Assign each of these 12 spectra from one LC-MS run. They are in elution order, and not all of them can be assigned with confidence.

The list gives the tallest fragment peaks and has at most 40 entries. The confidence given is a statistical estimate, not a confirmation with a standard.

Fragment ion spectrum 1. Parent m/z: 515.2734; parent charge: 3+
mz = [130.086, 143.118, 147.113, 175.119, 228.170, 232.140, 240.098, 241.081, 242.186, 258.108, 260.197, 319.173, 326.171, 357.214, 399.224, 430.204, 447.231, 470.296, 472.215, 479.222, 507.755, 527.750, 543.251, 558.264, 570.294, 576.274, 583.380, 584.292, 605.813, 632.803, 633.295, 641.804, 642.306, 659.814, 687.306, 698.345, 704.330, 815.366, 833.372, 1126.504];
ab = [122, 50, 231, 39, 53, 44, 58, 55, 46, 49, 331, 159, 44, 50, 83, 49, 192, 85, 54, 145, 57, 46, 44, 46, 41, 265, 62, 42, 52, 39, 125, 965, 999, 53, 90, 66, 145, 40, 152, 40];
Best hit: no reliable match

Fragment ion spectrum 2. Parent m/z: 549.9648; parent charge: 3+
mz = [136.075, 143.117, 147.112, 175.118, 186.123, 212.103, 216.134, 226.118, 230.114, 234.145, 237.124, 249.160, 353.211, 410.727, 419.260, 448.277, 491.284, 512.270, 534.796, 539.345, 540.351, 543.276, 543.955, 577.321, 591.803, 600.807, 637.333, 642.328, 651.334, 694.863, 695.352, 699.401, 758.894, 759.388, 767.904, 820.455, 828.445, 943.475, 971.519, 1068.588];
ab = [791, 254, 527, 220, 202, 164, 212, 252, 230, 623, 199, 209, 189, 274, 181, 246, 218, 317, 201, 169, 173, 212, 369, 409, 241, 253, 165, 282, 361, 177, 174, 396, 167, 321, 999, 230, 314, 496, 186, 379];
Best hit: GATYGKPANQGVNQLK at M+2 (uncertain, 50%)
Labelled peaks: 136.075 (imm(Y)), 147.112 (y(1)), 1068.588 (y(10)), 230.114 (b(3)), 534.796 (y(10)(2+)), 971.519 (y(9)), 212.103 (b(3)-H2O)

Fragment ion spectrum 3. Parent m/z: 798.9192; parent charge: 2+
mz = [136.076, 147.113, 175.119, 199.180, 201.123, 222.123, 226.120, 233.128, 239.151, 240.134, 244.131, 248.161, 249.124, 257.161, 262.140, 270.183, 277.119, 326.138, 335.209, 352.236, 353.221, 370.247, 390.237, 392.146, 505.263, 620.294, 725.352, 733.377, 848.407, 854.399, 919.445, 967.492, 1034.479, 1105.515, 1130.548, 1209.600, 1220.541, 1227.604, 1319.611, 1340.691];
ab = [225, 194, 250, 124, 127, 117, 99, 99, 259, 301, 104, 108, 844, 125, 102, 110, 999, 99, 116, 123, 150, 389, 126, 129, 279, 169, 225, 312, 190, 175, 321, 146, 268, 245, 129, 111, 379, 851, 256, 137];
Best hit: QKLPYIEYQGETK (secure, 99%)
Monoisotopic mass: 1595.8195 Da; Intensity explained: 38%; Cleavages seen: 8 of 12
Labelled peaks: 1227.604 (y(10)), 370.247 (b(3)), 240.134 (b(2)-NH3), 239.151 (b(2)-H2O), 136.076 (imm(Y)), 725.352 (y(6)), 147.113 (y(1)), 854.399 (y(7)), 353.221 (b(3)-NH3), 967.492 (y(8)), 1340.691 (y(11)), 1130.548 (y(9)), 257.161 (b(2)), 352.236 (b(3)-H2O), 1209.600 (y(10)-H2O), 248.161 (y(2))

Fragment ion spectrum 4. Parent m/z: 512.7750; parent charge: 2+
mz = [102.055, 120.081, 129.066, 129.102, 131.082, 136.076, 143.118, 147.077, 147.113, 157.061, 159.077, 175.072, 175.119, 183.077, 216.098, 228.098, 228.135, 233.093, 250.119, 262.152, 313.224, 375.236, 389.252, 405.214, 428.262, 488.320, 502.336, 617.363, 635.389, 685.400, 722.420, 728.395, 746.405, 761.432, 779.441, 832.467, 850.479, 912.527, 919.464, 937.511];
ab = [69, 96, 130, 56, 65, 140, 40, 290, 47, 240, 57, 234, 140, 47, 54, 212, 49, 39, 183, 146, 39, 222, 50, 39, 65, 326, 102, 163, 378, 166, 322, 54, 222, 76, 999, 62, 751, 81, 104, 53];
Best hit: QSSSLSLFR (favoured, 75%)
Labelled peaks: 635.389 (y(5)), 722.420 (y(6)), 175.119 (y(1)), 120.081 (imm(F)), 216.098 (b(2))

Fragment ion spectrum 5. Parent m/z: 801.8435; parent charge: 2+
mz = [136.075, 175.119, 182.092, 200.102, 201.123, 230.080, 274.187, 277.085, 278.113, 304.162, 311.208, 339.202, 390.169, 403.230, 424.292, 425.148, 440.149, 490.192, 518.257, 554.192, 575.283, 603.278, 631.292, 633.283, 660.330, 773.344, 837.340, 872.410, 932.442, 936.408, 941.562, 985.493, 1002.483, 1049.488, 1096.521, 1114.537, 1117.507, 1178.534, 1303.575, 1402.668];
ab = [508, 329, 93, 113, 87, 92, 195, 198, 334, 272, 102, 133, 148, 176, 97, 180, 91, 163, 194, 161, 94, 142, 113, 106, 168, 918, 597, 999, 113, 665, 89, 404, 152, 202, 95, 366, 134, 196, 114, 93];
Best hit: unassigned

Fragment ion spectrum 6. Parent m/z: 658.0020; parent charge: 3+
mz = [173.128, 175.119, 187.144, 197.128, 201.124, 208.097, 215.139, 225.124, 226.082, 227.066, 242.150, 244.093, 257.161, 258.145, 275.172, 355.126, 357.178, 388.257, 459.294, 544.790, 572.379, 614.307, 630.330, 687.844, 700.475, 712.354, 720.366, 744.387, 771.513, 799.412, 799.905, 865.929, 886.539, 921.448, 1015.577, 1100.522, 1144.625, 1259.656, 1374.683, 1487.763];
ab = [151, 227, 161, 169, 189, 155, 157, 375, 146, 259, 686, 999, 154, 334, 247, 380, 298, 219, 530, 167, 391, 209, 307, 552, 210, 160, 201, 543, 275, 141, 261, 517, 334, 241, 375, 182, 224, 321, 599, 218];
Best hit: LQDQLDDEEDAK[Methyl]VALQK (uncertain, 45%)
Labelled peaks: 244.093 (QD internal), 242.150 (b(2)), 1374.683 (y(12)), 687.844 (y(12)(2+)), 744.387 (y(13)(2+)), 459.294 (y(4)), 865.929 (y(15)(2+)), 225.124 (b(2)-NH3), 1015.577 (y(9)), 886.539 (y(8)), 258.145 (y(2)-NH3), 1259.656 (y(11)), 630.330 (y(11)(2+)), 357.178 (b(3)), 771.513 (y(7)), 799.905 (y(14)-NH3(2+)), 275.172 (y(2)), 921.448 (y(16)-NH3(2+)), 1144.625 (y(10)), 388.257 (y(3)), 1487.763 (y(13)), 700.475 (y(6)), 257.161 (y(2)-H2O), 799.412 (y(14)-H2O(2+))

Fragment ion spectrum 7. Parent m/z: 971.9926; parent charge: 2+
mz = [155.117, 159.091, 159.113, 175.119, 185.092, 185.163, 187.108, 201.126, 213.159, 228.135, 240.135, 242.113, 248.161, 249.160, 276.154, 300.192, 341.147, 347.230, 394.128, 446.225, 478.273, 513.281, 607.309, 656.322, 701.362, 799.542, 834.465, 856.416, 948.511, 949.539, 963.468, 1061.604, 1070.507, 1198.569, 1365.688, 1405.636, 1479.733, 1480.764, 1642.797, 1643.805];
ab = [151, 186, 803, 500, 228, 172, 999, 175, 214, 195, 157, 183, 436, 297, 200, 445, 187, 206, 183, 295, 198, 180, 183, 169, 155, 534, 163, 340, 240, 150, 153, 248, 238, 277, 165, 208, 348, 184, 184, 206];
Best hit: SVLYDDSTINKVEMVTK at M+1 (probable, 90%)
Monoisotopic mass: 1940.9765 Da; Intensity explained: 51%; Cleavages seen: 10 of 16
Labelled peaks: 187.108 (b(2)), 159.113 (a(2)), 300.192 (b(3)), 248.161 (y(2)), 1479.733 (y(13)), 1061.604 (y(9)), 948.511 (y(8)), 213.159 (VL internal), 347.230 (y(3)), 1643.805 (y(14) isotope), 478.273 (y(4)), 228.135 (IN internal), 1642.797 (y(14)), 394.128 (YDD internal), 607.309 (y(5)), 185.163 (VL-CO internal), 834.465 (y(7))

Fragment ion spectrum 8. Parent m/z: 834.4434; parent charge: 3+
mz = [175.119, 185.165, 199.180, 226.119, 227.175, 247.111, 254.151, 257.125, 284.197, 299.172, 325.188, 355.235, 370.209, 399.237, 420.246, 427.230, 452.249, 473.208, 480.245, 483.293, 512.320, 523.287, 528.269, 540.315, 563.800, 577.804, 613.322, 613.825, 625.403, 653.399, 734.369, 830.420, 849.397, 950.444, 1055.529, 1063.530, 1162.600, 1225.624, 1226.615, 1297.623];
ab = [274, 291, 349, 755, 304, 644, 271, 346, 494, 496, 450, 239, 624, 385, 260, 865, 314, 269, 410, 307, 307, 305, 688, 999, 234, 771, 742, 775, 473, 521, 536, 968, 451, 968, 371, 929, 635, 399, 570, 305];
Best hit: no peptide assigned

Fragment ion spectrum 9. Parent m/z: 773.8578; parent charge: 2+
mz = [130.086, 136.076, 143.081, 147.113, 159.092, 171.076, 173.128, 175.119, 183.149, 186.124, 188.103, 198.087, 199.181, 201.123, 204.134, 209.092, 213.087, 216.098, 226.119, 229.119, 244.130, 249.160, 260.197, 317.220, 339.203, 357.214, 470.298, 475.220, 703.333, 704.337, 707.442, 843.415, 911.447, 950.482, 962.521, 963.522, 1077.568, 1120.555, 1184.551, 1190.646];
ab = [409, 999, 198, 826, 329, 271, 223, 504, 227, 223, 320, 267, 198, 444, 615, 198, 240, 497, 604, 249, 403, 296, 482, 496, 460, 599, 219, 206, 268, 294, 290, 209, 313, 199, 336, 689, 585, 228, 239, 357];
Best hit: NTFSM[Oxidation]EDEFLLGK (secure, 99%)
Monoisotopic mass: 1545.7021 Da; Intensity explained: 29%; Cleavages seen: 6 of 12
Labelled peaks: 147.113 (y(1)), 204.134 (y(2)), 216.098 (b(2)), 317.220 (y(3)), 130.086 (y(1)-NH3), 188.103 (a(2)), 198.087 (b(2)-H2O), 1184.551 (y(10)), 1120.555 (y(10)-CH4SO), 186.124 (y(2)-H2O), 950.482 (y(8))

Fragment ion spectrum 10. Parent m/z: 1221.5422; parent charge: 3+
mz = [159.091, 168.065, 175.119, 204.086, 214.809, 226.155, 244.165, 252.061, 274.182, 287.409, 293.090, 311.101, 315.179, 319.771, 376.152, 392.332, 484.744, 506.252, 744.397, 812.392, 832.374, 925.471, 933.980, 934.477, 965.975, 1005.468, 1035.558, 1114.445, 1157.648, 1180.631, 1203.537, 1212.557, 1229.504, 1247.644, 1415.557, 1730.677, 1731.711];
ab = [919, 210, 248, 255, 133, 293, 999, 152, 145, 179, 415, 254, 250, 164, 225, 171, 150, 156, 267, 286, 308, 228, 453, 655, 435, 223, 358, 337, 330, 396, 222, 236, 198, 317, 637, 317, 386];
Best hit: KPDDWDDEIDGEWEPPM[Oxidation]IDNPDYKGEWKPK at M+2 (probable, 85%)
Monoisotopic mass: 3659.6039 Da; Intensity explained: 42%; Cleavages seen: 8 of 29
Labelled peaks: 244.165 (y(2)), 159.091 (imm(W)), 1415.557 (b(12)), 965.975 (y(16)(2+)), 1035.558 (y(8)), 1247.644 (y(10)), 1730.677 (b(14)), 226.155 (b(2)), 744.397 (y(6)), 376.152 (M[Oxidation]ID internal), 1229.504 (b(10))

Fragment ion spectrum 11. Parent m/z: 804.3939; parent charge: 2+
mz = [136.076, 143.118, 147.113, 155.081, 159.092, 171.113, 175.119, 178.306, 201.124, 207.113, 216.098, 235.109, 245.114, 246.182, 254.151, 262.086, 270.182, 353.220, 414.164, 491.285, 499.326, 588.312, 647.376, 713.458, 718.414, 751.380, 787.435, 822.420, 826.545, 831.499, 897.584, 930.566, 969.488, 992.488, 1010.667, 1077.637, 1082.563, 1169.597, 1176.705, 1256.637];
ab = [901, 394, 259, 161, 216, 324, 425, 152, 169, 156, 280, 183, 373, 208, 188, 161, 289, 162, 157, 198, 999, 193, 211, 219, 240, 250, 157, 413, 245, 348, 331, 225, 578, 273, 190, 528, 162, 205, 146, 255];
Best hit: unassigned

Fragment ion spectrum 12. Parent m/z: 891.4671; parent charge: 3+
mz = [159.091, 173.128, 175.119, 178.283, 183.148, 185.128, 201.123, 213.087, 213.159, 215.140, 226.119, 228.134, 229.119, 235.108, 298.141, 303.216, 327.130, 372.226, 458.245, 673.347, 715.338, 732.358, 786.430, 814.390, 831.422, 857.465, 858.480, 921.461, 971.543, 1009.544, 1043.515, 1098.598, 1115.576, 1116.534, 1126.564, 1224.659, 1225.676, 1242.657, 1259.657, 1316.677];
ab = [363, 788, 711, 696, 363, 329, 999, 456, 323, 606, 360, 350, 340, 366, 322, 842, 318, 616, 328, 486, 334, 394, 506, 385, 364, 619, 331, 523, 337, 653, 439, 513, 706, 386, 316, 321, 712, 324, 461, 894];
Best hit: VGE[Methyl]AAE[Methyl]FTVNALEAGSGALALSVDGPAK (outside chance, 20%) / VGEAAE[Methyl]FTVNALE[Methyl]AGSGALALSVDGPAK (outside chance, 10%) / VGE[Methyl]AAEFTVNALE[Methyl]AGSGALALSVDGPAK (outside chance, 10%)
Positional isomers that this scan does not fully resolve.
Labelled peaks, taking the likeliest candidate: 201.123 (y(2)-NH3), 857.465 (y(9)), 372.226 (y(4)), 1098.598 (y(12)), 786.430 (y(8)), 673.347 (y(7)), 732.358 (b(7)), 226.119 (GPA internal), 1242.657 (y(14)), 1224.659 (y(14)-H2O)

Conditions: Digested with trypsin. The experiment used Orbitrap Fusion Lumos as its mass spectrometer.